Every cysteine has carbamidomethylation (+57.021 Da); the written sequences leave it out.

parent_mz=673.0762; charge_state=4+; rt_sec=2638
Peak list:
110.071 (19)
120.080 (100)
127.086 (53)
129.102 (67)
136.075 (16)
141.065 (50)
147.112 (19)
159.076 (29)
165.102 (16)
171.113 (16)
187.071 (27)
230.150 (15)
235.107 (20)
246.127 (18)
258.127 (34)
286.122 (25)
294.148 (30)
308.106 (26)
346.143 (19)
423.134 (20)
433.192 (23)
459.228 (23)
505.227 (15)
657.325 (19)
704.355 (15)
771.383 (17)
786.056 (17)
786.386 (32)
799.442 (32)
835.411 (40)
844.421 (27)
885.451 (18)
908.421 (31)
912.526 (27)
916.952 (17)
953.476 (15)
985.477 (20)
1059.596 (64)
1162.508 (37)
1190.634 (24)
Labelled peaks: y1 +K (147.112) | y2 +M[Oxidation] (294.148) | y7 (908.421) | y12²⁺ (771.383) | y14²⁺ +AG (835.411) | y15²⁺ +Y (916.952) | y16²⁺ +H (985.477) | y16³⁺ (657.325) | y19³⁺ +CII (786.056) | b2 +AD (187.071) | b12³⁺ (459.228) | y1-H2O (129.102) | y2-CH4SO (230.150) | y5-H2O (704.355) | y7-CH4SO (844.421) | y16-CH4SO²⁺ (953.476) | a2 (159.076) | int DFC (423.134) | imm(H) (110.071) | imm(F) (120.080) | imm(Y) (136.075) | y19³⁺ iso1 (786.386)
ID: ADFCIIHYAGKVDYKADEWLM[Oxidation]K
Confidence: high
Mods: oxidation on M21 | Monoisotopic mass: 2688.2716 Da | Precursor error: +1.5 ppm | Matched intensity: 54% | Bond coverage: 10 of 21 | Neutral mass: 2688.276 Da

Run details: The origin of the sample is Homo sapiens. Sample details: strain: HEK293T; material: cells; genotype: control vector; treatment: control (empty vector); extract: anti-Flag immunoprecipitation. The digesting enzyme was trypsin. The spectra come from Orbitrap Fusion Lumos, and fragmentation was by HCD.